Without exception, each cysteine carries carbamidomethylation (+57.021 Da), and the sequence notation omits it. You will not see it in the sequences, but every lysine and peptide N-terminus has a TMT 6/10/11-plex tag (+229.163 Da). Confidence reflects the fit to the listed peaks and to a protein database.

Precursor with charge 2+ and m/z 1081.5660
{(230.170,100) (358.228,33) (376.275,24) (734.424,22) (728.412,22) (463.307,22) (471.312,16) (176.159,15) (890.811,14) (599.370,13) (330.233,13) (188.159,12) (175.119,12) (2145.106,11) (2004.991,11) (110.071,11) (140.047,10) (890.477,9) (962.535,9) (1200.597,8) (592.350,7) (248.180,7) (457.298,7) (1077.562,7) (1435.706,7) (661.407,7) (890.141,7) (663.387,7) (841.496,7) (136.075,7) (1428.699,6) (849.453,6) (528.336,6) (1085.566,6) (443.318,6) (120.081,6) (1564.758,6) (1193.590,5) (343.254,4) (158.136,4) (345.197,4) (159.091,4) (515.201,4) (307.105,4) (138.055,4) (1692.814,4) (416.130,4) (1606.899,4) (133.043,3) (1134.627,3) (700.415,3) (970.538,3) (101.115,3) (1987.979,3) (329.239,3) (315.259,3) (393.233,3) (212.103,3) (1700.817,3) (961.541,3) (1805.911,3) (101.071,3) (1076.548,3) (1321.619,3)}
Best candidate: QLQQ(+0.98)LEDDLDAAESK
Confidence in the match: 98%
Not ruled out: none found
Mods: deamidation on Q4 | Molecular formula: C86[13C]8H154N20[15N]2O35 | Calculated mass: 2161.1156 Da | Backbone bonds with an ion: 14 of 14 | Protein match: Tropomyosin (NEMVEDRAFT_v1g237239, Q6S5G5) | Protein's organism: Nematostella vectensis | Order taken from the database: none
Annotated peaks: y1 +K at 376.275; y2 +S at 463.307; y3 +E at 592.350; y4 +A at 663.387; y5 +A at 734.424; y6 +D at 849.453; y7 +L at 962.535; y8 +D at 1077.562; y10 +ED at 1321.619; b1 +Q at 358.228; b2 +L at 471.312; b3 +Q at 599.370; b4 +Q(+0.98) at 728.412; b5 +L at 841.496; b6 +E at 970.538; b7 +D at 1085.566; b8 +D at 1200.597; b10 +LD at 1428.699; a1 at 330.233; a2 at 443.318; a4 at 700.415; immonium Q at 101.071; cleaved tag at 230.170

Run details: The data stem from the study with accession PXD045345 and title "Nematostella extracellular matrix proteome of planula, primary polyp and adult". The material is from Nematostella vectensis. Protease used: trypsin. Spectra from Q Exactive.